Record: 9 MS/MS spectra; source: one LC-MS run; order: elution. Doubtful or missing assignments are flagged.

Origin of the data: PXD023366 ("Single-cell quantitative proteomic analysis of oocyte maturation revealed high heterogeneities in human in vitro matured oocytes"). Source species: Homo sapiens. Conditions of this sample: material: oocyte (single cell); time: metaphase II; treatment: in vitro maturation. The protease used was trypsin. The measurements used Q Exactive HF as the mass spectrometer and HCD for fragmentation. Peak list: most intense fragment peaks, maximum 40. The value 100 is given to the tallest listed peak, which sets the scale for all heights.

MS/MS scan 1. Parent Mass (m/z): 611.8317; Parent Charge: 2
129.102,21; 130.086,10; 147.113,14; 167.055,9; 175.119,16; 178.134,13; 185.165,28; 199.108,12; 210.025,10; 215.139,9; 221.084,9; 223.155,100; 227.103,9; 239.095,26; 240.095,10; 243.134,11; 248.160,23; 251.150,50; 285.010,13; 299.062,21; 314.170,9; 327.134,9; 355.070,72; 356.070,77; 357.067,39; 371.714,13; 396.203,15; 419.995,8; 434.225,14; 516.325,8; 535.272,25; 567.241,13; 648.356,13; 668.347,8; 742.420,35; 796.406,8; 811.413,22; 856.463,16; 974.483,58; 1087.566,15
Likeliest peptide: IEALQLHENR 90%
Share of listed intensity explained: 7%
Fragment annotation: 175.12 = y1, 215.14 = a2, 243.13 = b2, 314.17 = b3, 668.35 = y5, 796.41 = y6

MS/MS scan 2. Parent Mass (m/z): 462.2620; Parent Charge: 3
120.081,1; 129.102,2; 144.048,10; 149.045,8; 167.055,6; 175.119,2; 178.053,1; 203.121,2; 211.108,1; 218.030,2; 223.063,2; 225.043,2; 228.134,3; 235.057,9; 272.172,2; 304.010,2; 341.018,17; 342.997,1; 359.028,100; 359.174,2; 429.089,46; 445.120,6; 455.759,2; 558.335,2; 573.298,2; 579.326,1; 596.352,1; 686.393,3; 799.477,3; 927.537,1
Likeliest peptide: VQMVQLQSAKPR 90%
Share of listed intensity explained: 9%
Fragment annotation: 175.12 = y1, 211.11 = b2-17, 228.13 = b2, 272.17 = y2, 359.17 = b3, 455.76 = y8-17^2, 558.34 = y5, 579.33 = y10^2, 686.39 = y6, 799.48 = y7, 927.54 = y8

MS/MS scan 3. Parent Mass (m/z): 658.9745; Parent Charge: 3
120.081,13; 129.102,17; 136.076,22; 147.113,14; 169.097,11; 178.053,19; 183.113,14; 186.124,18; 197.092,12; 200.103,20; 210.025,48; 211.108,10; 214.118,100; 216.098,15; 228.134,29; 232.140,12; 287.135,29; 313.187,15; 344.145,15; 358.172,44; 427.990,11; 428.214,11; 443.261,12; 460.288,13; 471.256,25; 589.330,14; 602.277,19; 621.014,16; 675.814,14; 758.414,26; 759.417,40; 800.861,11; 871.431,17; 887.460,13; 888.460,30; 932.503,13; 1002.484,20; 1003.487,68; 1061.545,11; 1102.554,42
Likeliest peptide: LNFSYC[+57.0215]EETEIEGQKK 99%
Share of listed intensity explained: 27%
Fragment annotation: 120.08 = immonium F, 129.10 = y1-18, 136.08 = immonium Y, 147.11 = y1, 211.11 = b2-17, 228.13 = b2, 358.17 = b3-17, 428.21 = internal IEGQ, 443.26 = y4-17, 460.29 = y4, 589.33 = y5, 675.81 = y11^2, 800.86 = y13^2, 932.50 = y8, 1061.55 = y9

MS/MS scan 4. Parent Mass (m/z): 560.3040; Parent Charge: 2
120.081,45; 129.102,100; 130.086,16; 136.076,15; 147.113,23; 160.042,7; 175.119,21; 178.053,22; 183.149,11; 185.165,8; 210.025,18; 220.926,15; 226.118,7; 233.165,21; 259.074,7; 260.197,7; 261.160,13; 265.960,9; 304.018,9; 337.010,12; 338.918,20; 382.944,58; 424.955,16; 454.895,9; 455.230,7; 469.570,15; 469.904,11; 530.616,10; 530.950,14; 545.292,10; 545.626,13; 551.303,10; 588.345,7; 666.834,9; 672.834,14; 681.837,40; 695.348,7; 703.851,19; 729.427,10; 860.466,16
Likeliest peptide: QM[+15.9949]TLQLELK 90%
Share of listed intensity explained: 23%
Fragment annotation: 129.10 = y1-18, 130.09 = y1-17, 147.11 = y1, 259.07 = b2-17, 260.20 = y2, 551.30 = p-18^2

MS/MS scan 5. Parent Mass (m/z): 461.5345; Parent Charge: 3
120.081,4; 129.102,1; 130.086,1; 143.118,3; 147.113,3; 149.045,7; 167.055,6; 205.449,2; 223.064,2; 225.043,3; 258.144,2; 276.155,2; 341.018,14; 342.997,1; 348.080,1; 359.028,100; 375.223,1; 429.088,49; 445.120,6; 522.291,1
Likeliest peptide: not identified

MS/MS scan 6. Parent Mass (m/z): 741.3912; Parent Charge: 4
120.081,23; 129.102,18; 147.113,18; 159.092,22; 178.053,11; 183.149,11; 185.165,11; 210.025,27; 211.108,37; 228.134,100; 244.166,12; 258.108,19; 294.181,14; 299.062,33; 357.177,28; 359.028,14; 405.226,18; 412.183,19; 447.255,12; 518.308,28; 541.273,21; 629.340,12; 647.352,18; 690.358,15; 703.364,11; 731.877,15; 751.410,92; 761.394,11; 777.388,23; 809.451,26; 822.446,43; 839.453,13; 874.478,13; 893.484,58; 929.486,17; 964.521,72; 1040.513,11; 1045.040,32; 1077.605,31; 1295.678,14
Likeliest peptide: VQEPAVHIPGQEPLTASMLAAAPLHEQK 90%
Share of listed intensity explained: 67%
Fragment annotation: 129.10 = y1-18, 147.11 = y1, 211.11 = b2-17, 228.13 = b2, 258.11 = internal QE, 357.18 = b3, 405.23 = internal PAVH, 412.18 = internal PGQE, 518.31 = internal PAVHI, 541.27 = y4, 751.41 = y6, 761.39 = b7, 822.45 = y7, 839.45 = y16^2, 874.48 = b8, 893.48 = y8, 964.52 = y9, 1045.04 = y20^2, 1077.61 = y10, 1295.68 = y12

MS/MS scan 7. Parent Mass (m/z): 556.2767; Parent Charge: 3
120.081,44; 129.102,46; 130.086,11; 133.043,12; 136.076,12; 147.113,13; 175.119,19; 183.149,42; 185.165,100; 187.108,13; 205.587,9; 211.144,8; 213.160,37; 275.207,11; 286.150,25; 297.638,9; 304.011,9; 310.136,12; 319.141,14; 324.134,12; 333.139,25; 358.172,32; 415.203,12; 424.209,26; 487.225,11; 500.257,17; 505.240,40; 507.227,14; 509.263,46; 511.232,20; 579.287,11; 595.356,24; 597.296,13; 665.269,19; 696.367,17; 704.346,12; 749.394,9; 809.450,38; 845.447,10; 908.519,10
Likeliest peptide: not identified

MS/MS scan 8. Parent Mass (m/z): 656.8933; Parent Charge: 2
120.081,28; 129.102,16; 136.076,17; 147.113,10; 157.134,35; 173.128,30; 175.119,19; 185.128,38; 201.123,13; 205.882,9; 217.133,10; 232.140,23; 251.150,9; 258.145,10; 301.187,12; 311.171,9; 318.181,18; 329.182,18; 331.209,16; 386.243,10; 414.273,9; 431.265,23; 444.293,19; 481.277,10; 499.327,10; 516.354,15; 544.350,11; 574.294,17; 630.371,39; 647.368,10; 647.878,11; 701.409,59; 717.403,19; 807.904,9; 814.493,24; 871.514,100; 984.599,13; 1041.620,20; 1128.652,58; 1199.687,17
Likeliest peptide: IASGLGLAWIVGR 99%
Share of listed intensity explained: 64%
Fragment annotation: 157.13 = a2, 175.12 = y1, 185.13 = b2, 232.14 = y2, 258.15 = internal SGL, 301.19 = a4, 311.17 = b4-18, 329.18 = b4, 331.21 = y3, 444.29 = y4, 481.28 = b6-18, 630.37 = y5, 701.41 = y6, 814.49 = y7, 871.51 = y8, 984.60 = y9, 1041.62 = y10, 1128.65 = y11, 1199.69 = y12

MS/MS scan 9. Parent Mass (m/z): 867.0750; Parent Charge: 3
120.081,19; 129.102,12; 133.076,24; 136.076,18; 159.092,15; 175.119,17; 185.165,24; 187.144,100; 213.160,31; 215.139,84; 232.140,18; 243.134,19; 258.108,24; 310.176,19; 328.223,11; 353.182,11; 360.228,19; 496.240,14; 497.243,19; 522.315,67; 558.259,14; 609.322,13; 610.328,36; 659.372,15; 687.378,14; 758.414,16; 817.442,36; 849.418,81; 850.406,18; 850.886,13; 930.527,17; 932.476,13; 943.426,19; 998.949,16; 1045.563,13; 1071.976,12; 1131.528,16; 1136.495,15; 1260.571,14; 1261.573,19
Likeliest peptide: TLIEEQWEDFC[+57.0215]SMLGTHPHLR 90%
Share of listed intensity explained: 50%
Fragment annotation: 120.08 = immonium F, 159.09 = immonium W, 175.12 = y1, 187.14 = a2, 215.14 = b2, 243.13 = internal IE, 258.11 = internal EQ, 328.22 = b3, 522.32 = y4, 659.37 = y5, 817.44 = y7, 930.53 = y8, 943.43 = y15^2, 998.95 = y16-17^2, 1071.98 = y17^2, 1136.50 = y18^2